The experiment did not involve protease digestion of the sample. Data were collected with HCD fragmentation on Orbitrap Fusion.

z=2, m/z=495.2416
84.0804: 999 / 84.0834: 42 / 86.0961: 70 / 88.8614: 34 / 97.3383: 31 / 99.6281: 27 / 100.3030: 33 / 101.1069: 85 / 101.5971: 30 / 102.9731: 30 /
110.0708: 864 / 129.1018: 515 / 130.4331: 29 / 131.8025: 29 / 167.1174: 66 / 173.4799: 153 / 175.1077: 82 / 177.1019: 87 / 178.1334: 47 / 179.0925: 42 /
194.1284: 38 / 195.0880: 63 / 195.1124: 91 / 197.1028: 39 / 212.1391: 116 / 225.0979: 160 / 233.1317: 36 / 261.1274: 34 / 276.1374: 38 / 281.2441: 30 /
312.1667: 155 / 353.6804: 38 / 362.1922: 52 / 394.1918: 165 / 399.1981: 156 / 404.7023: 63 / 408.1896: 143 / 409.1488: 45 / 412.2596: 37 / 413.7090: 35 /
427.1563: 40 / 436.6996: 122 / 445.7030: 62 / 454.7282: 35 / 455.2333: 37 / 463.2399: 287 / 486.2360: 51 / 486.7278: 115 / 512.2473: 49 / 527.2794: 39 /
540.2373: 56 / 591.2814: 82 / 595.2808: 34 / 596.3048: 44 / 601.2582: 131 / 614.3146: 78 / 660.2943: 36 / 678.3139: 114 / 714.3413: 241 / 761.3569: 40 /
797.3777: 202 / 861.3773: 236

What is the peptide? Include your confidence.
  KM(+15.99)LSDSHGV: almost certain

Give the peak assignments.
84.08 → imm(K-NH3)
86.10 → imm(L/I)
101.11 → a1
110.07 → imm(H)
175.11 → y2
212.14 → b2-CH4SO
276.14 → b2
312.17 → y3
399.20 → y4
408.19 → b7++
427.16 → int(SDSH)
436.70 → b8++
463.24 → parent-CH4SO++
486.24 → parent-H2O++
486.73 → parent-NH3++
527.28 → b5-CH4SO
591.28 → b5
601.26 → y6
614.31 → b6-CH4SO
678.31 → b6
714.34 → y7
797.38 → y8-CH4SO
861.38 → y8

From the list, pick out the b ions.
b2, b5, b6, b7 and b8.

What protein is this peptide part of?
Pleckstrin homology domain-containing family M member 1 (PLEKHM1, Q9Y4G2), residues 720 to 728.

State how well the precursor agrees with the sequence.
Theoretical m/z = 495.2397, thus error = +3.9 ppm.